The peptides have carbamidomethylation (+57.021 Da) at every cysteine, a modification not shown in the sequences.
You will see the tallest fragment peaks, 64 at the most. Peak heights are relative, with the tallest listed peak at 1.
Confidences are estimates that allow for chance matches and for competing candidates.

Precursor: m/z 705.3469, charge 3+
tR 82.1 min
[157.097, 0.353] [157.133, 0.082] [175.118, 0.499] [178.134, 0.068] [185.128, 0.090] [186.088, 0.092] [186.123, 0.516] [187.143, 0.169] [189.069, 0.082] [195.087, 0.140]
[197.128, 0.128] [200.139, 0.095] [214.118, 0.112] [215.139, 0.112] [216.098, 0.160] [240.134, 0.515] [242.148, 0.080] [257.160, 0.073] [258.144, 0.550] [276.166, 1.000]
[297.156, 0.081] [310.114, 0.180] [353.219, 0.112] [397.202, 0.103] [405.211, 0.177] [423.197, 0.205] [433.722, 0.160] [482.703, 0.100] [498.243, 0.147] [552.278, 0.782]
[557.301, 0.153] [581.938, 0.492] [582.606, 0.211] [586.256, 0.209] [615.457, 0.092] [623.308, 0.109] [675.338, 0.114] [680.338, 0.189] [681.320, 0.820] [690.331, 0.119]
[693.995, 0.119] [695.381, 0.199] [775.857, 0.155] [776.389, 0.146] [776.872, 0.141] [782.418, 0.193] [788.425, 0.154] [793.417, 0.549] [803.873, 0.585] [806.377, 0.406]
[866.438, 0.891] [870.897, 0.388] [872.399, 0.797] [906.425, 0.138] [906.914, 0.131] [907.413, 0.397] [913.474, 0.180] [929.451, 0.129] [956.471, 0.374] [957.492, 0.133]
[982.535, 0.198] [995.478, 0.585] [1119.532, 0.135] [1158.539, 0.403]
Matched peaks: {"y1": 175.118, "y2": 276.166, "y3": 405.211, "y4": 552.278, "y5": 681.320, "y7": 866.438, "y7 2+": 433.722, "y8": 995.478, "y8 2+": 498.243, "y9": 1158.539, "y13 2+": 803.873, "y14 2+": 872.399, "y14 3+": 581.938, "b1": 157.097, "b2": 258.144, "b6": 680.338, "b7": 793.417, "b8": 956.471, "b9": 1119.532, "b2-H2O": 240.134, "b3-H2O": 353.219, "int GK": 186.123, "int TI-CO": 187.143, "int HG": 195.087, "int TI-H2O": 197.128, "int TI": 215.139, "int HGD": 310.114, "int IHGD": 423.197}
Top hit: [Carbamyl]-LTIHGDLYYEGKEFETR
Estimated confidence: 99%
Modifications: carbamylation on the N-terminus | Elemental formula: C95H140N24O31 | Theoretical neutral mass: 2113.0116 Da | Share of listed intensity explained: 68% | Protein match: Splicing factor 3B subunit 2 (SF3B2, Q13435) | Protein's organism: Homo sapiens | Measured neutral mass: 2113.019 Da | Residues the ladder does not order: G5-D6, G11-K12

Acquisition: Taxonomy: Homo sapiens. Recorded for this sample: material: cultured cells; fraction: HILIC fraction 12. Peptides were generated by digestion with trypsin. Peptide fragmentation: HCD.